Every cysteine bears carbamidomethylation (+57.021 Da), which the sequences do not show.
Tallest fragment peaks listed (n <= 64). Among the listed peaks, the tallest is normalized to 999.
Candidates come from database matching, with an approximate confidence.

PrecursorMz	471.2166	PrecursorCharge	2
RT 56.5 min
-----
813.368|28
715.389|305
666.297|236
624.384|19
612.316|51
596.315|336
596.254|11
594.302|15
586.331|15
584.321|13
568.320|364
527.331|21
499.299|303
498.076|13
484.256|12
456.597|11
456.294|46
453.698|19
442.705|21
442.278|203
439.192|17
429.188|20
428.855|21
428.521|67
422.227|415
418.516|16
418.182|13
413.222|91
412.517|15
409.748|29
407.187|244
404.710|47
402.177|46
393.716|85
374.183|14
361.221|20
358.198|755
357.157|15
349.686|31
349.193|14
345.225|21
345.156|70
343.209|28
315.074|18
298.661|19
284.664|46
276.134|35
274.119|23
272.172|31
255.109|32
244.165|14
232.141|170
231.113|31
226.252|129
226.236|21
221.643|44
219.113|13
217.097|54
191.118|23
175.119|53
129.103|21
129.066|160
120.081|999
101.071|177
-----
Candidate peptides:
* GAFS[+79.9663]GPLGR (99%)
Molecular formula: C38H61N12O14P; Matched intensity: 78%; Bonds covered: 8 of 8; Order taken from the database: none
Labelled peaks:
m/z 175.119: y1
m/z 232.141: y2
m/z 345.225: y3
m/z 442.278: y4
m/z 221.643: y4++
m/z 499.299: y5
m/z 666.297: y6
m/z 813.368: y7
m/z 407.187: y7++
m/z 442.705: y8++
m/z 129.066: b2
m/z 276.134: b3
m/z 568.320: y6-H3PO4
m/z 284.664: y6-H3PO4++
m/z 715.389: y7-H3PO4
m/z 358.198: y7-H3PO4++
m/z 393.716: y8-H3PO4++
m/z 345.156: b4-H3PO4
m/z 402.177: b5-H3PO4
m/z 612.316: b7-H3PO4
m/z 101.071: a2
m/z 422.227: precursor-H3PO4++
m/z 191.118: internal AF-CO
m/z 219.113: internal AF
m/z 315.074: internal FS[+79.9663]
m/z 120.081: imm F

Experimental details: This sample is of Arabidopsis thaliana origin. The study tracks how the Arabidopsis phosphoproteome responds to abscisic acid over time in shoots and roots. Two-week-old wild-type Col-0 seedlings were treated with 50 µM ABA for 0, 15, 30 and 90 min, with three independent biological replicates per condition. Conditions of this sample: strain: Col-0; genotype: wild type; material: shoot; treatment: abscisic acid (ABA); dose: 50 µM; time: 90 min; extract: phosphopeptide enrichment (HAMMOC). The protease here was trypsin. Instrument: Q Exactive, HCD.